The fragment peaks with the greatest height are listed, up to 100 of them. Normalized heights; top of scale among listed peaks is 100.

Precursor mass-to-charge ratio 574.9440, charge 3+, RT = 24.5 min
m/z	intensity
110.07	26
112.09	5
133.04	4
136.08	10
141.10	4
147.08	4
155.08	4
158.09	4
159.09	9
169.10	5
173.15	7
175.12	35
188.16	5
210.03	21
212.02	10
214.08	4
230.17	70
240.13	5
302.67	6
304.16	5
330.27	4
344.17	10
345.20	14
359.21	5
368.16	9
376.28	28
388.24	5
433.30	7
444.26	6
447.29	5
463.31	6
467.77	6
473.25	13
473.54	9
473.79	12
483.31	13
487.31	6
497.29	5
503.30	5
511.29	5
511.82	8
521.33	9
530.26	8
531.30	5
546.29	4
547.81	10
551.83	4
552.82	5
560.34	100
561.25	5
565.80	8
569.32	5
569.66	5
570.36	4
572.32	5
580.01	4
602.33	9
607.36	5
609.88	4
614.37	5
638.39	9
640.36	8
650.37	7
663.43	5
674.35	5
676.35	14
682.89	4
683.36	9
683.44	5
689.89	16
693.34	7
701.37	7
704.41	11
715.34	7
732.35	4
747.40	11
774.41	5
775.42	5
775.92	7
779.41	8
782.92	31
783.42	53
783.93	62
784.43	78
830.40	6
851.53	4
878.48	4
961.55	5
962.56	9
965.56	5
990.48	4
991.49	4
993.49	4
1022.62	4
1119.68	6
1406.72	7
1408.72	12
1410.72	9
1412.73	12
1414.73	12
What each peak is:
* 112.09 = R-17 immonium
* 133.04 = C(cam) immonium
* 158.09 = y1-17
* 159.09 = W immonium
* 175.12 = y1
* 230.17 = intact tag
* 302.67 = y4^2+
* 388.24 = b2
* 487.31 = b3
* 561.25 = y8^2+
* 602.33 = b4
Interpretation: [TMT6plex]-SAVDNC[Carbamidomethyl]QDSWRR 90%
PTMs: a TMT 6/10/11-plex tag on the N-terminus and carbamidomethylation on C6
Formula: C67[13C]4H112N23[15N]O24S
Theoretical neutral mass: 1721.8107 Da
Protein's organism: Mus musculus
Neutral mass: 1721.810 Da

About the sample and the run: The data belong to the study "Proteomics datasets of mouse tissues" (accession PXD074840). Sample source (organism): Mus musculus. Conditions of this sample: strain: C57BL/6N; sex: male and female mixed in TMT set. The protease used was trypsin. Recorded with HCD fragmentation (instrument: Orbitrap Exploris 240).